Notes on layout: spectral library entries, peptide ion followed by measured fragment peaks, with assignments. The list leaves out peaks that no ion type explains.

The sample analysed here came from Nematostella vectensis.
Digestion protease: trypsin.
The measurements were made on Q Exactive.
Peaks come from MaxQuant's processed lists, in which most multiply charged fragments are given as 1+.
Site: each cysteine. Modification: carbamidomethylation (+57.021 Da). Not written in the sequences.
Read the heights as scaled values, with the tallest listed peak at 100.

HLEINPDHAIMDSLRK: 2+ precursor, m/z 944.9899
223.156 / 4 [a2]
251.150 / 9 [b2]
362.182 / 5 [b3-H2O]
380.193 / 4 [b3]
493.276 / 4 [b4]
503.330 / 5 [y4]
607.320 / 6 [b5]
749.397 / 1 [y6]
819.400 / 3 [b7]
1070.574 / 8 [y9]
1282.659 / 11 [y11]
1396.693 / 6 [y12]
1509.775 / 5 [y13]
1620.817 / 1 [y14-H2O]
1742.853 / 3 [b15]
1751.908 / 4 [y15]
1888.958 / 100 [precursor]
P(correct): 0.99